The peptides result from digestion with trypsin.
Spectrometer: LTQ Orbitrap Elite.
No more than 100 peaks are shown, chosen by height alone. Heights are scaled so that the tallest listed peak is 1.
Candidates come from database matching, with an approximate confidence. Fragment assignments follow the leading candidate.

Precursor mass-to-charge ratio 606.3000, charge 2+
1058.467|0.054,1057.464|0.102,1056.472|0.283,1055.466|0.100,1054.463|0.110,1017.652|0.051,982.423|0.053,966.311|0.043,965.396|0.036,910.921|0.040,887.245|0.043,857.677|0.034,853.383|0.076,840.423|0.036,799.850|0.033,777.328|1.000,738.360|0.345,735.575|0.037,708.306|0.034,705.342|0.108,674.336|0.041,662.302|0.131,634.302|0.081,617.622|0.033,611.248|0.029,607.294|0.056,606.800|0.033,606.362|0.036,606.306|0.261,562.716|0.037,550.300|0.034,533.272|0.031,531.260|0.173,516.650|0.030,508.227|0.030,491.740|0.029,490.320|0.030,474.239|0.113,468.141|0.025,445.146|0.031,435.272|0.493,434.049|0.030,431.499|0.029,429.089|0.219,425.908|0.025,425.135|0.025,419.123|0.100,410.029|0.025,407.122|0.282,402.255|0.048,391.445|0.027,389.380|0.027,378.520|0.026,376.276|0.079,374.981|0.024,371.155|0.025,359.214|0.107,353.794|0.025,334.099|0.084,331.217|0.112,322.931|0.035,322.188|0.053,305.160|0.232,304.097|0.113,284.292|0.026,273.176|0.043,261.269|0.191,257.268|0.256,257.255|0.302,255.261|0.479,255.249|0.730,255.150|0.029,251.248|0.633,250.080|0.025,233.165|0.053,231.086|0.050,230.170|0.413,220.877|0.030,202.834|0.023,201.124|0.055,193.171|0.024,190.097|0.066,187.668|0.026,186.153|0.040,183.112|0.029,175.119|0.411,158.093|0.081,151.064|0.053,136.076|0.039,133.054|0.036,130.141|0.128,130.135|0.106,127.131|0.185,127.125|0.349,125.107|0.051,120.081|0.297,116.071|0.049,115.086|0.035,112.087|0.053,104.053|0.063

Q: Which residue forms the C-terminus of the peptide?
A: Arginine [R].

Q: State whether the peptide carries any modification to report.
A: Yes, it has a TMT 6/10/11-plex tag on the N-terminus and deamidation on N2.

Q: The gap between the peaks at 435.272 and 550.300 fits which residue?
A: A gap of 115.028 fits aspartate (D), residue mass 115.027.

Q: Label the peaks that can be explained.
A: 175.119 = y1+, 322.188 = y2+, 435.272 = y3+, 550.300 = y4+, 738.360 = y6+, 853.383 = y7+, 359.214 = b1+, 474.239 = b2+, 531.260 = b3+, 662.302 = b4+, 777.328 = b5+, 158.093 = y1-NH3+, 305.160 = y2-NH3+, 533.272 = y4-NH3+, 331.217 = a1+, 634.302 = a4+, 304.097 = internal N(+0.98)GM, 419.123 = internal N(+0.98)GMD, 104.053 = immonium M, 112.087 = immonium R-NH3, 120.081 = immonium F, 230.170 = tag ion, 127.125 = reporter, 127.131 = reporter, 130.135 = reporter, 130.141 = reporter

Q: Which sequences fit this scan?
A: (+229.16)-EN(+0.98)GMDIFR, near certain, 99%